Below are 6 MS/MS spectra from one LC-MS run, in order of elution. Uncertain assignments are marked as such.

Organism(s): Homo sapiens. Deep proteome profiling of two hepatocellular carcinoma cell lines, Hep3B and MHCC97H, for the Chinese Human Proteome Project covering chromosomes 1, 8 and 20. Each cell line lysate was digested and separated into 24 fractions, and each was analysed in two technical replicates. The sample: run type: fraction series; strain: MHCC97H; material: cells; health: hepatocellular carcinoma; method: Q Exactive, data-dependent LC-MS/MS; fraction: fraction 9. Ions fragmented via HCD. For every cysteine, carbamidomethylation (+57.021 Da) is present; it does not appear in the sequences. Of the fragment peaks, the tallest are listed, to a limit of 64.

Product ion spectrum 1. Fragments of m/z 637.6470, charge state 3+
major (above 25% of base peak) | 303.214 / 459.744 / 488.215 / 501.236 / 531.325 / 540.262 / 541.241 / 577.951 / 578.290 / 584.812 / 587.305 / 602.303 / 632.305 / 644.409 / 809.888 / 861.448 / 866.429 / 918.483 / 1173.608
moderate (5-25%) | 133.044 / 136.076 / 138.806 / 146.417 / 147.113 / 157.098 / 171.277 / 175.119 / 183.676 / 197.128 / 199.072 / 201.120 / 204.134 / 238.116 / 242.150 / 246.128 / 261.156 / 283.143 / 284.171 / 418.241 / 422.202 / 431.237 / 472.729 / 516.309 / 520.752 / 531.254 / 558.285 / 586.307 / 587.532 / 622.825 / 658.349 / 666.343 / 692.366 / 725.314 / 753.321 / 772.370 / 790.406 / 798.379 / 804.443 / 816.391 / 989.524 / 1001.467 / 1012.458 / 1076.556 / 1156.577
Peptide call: (+42.01)-M(+15.99)LNYSAPSAGGCLLDRK 0.90
Modified residues: acetylation on the N-terminus and oxidation on M1
Elemental formula: C80H131N23O27S2
Calculated monoisotopic mass: 1909.9026 Da
Precursor mass error: +8.7 ppm
Share of listed intensity explained: 35%
Protein match: mRNA decay activator protein ZFP36L1 (ZFP36L1, Q07352)
Position in protein: 23-39
Neutral mass: 1909.919 Da
Order not shown by the fragments: M1-Y4
Fragment assignments: y8 (918.483), y11 (1173.608), y11 2+ (587.305), y4 (531.325), y5 (644.409), y8 2+ (459.744), y2 (303.214), y10 (1076.556), Y immonium (136.076), y6 (804.443), y7 2+ (431.237), y9 (989.524), y11-NH3 (1156.577), y12 2+ (622.825), y13 2+ (666.343), y3 (418.241), y1 (147.113), C(cam) immonium (133.044)

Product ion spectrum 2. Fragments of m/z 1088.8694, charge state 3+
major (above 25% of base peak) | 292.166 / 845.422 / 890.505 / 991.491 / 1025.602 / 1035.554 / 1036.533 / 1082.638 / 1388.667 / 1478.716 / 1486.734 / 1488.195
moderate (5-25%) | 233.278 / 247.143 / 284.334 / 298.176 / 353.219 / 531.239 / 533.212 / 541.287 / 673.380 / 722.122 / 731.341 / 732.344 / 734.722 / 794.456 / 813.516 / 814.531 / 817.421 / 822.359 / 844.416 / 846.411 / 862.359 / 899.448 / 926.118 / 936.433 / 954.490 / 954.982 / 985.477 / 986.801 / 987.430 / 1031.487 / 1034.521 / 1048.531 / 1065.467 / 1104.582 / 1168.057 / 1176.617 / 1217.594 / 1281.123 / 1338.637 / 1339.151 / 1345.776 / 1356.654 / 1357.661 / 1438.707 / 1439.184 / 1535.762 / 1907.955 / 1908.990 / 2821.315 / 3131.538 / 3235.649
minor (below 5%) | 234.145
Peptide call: YKPVTNQVECHPYLTQEKLIQYCHSK picked at isotope +1 0.70; alternatively YKPVTNQVECHPYLTQ(+0.98)EKLIQYCHSK 0.20
The extra dalton could be deamidation or an isotope peak.
Neutral mass: 3263.586 Da (M+1 peak)
Fragment assignments under the best match: y24 3+ (991.491), y24 2+ (1486.734), y22 2+ (1388.667), b2 (292.166), y8 (1048.531), y15 2+ (954.490), y15 (1907.955), y6 (822.359), b11 13C (1357.661), b11-H2O (1338.637), b11 (1356.654), y4 (531.239), y20 2+ (1281.123), b23-NH3 2+ (1438.707), y9 (1176.617), y8-NH3 (1031.487), int(PVT) (298.176), y2 (234.145)

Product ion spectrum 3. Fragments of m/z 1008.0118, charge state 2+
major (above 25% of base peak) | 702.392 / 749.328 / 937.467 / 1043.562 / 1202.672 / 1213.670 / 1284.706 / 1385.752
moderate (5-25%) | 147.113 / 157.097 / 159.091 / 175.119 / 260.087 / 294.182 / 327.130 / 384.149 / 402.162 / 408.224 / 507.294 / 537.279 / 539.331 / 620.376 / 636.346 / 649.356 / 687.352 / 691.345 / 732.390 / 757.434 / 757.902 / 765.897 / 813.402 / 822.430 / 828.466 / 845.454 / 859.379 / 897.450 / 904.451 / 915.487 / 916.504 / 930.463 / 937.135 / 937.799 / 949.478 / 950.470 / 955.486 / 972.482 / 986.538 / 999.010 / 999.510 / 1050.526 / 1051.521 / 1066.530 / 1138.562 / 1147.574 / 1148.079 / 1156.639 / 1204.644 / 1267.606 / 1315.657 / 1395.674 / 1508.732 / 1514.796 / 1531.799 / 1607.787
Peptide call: (+42.01)-GVSSQETAGIGASAHLVNFK 0.99
Modified residues: acetylation on the N-terminus
Elemental formula: C87H139N25O30
Calculated monoisotopic mass: 2014.0120 Da
Precursor mass error: -1.4 ppm
Share of listed intensity explained: 50%
Protein match: Nicotinamide phosphoribosyltransferase (NAMPT, P43490)
Position in protein: 197-216
Neutral mass: 2014.009 Da
Order not shown by the fragments: G1-Q5, A12-S13
Fragment assignments: y10 (1043.562), y12 (1213.670), y14 (1385.752), y13 (1284.706), y3 (408.224), precursor-NH3 2+ (999.510), y15 (1514.796), y19-H2O 2+ (949.478), y6 (757.434), y5 (620.376), y11 (1156.639), y9 (986.538), y4 (507.294), precursor-H2O 2+ (999.010), b17 (1607.787), y2 (294.182), b16 (1508.732), b9 (859.379), y7 (828.466), y1 (147.113), y15 2+ (757.902)

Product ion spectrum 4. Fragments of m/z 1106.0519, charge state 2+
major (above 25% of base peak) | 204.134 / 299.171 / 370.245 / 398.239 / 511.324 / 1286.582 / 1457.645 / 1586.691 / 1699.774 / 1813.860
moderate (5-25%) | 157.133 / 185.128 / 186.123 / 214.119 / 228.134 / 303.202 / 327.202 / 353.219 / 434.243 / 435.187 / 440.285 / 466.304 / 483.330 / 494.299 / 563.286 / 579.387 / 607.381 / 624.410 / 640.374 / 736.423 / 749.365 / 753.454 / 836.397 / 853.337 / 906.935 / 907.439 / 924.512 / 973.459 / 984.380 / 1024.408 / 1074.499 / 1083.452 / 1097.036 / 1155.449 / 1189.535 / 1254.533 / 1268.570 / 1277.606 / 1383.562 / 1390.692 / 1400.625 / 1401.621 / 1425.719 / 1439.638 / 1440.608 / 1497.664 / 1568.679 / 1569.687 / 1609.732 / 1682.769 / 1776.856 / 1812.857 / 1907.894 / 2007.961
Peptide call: AINVLLEGNPDTHSWEMVGK picked at isotope +1 0.90
Modified residues: none
Elemental formula: C97H152N26O31S
Calculated monoisotopic mass: 2209.0838 Da
Share of listed intensity explained: 87%
Protein match: Ubiquitin-associated protein 2-like (UBAP2L, Q14157)
Position in protein: 82-101
Neutral mass: 2210.089 Da (M+1 peak)
Order not shown by the fragments: A1-I2, G19-K20
Fragment assignments: b4 (398.239), b3 (299.171), y11 (1286.582), y13 (1457.645), b5 (511.324), y15 (1699.774), y14 (1586.691), a4 (370.245), y2 (204.134), y16 13C (1813.860), int(INV) (327.202), y7 (836.397), y9 (1074.499), y16 (1812.857), y4 (434.243), y3 (303.202), y2-H2O (186.123), b6 (624.410), b2 (185.128), b5-NH3 (494.299), y14-H2O 13C (1569.687), int(NV) (214.119), y14-H2O (1568.679), y12 13C (1401.621), y12 (1400.625), y8 (973.459), int(INVL) (440.285), a5 (483.330), a2 (157.133), b7 (753.454), y6 (749.365), b16 (1776.856), y11-H2O (1268.570), y5 (563.286), precursor-NH3 2+ (1097.036), y16 2+ 13C (907.439), y13-NH3 (1440.608), y18-H2O (2007.961), b17 (1907.894), b6-NH3 (607.381), b9 (924.512), y10 (1189.535), y16 2+ (906.935), b7-NH3 (736.423), int(IN) (228.134), y13-H2O (1439.638)

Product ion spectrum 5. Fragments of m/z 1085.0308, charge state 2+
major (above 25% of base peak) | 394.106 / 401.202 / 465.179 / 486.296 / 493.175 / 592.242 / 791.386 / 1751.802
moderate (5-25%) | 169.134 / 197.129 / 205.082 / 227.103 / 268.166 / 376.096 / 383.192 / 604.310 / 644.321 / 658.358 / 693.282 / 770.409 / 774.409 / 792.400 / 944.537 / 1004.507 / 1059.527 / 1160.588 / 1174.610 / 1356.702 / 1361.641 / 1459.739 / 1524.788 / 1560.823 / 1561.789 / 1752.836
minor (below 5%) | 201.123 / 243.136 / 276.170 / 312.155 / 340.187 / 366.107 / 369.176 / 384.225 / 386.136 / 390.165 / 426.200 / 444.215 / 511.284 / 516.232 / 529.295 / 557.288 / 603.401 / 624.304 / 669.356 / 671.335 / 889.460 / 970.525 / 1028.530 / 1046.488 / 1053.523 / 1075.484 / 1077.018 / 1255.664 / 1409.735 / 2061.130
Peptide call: CSYVVTN(+0.98)GLGINVFKDPVAD 0.90
Modified residues: deamidation on N7
Elemental formula: C96H149N23O32S
Calculated monoisotopic mass: 2168.0460 Da
Precursor mass error: +0.5 ppm
Share of listed intensity explained: 26%
Protein match: Nicotinamide phosphoribosyltransferase (NAMPT, P43490)
Position in protein: 401-420
Neutral mass: 2168.047 Da
Order not shown by the fragments: C1-T6, N7-L9, G10-I11, N12-V13, P17-V18, A19-D20
Fragment assignments: y4 (401.202), y7 (791.386), b16-NH3 (1751.802), y6 (644.321), y14 (1459.739), y9 (1004.507), y11 (1174.610), y2 (205.082), y4-H2O (383.192), int(PVA) (268.166), b13-NH3 (1361.641), y5 (516.232), int(DPV) (312.155), int(GINV) (384.225)

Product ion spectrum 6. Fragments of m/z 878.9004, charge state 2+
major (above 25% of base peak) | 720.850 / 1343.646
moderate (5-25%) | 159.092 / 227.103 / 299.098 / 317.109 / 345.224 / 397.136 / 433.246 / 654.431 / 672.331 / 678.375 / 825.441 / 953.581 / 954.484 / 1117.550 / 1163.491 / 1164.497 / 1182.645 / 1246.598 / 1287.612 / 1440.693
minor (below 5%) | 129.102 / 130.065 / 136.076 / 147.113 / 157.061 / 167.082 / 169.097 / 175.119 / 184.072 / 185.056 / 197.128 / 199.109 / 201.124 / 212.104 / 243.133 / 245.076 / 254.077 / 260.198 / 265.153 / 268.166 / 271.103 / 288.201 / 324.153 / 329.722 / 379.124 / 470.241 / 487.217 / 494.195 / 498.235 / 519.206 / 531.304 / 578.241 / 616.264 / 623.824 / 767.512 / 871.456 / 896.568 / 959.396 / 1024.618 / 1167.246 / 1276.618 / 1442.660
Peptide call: NSN(+0.98)PPEYEFFWGLR 0.75; alternatively N(+0.98)SNPPEYEFFWGLR 0.20
Localization is not certain.
Protein match: Melanoma-associated antigen D2 (MAGED2, Q9UNF1)
Position in protein: 433-446
Neutral mass: 1755.786 Da
Fragment assignments under the best match: y11 2+ (720.850), y10 (1343.646), y11 (1440.693), y8 (1117.550), y9 (1246.598), y10 2+ (672.331), b3-H2O (299.098), y6 (825.441), y7 (954.484), b4-NH3 (397.136), W immonium (159.092), b3 (317.109), y5 (678.375), y3 (345.224), int(PE) (227.103), y4 (531.304), y1 (175.119), int(PPE) (324.153), int(PE-CO) (199.109), int(PPEYE) (616.264), int(PPEY) (487.217), Y immonium (136.076), b2-NH3 (185.056), int(PEYE) (519.206), y2 (288.201), b2-H2O (184.072)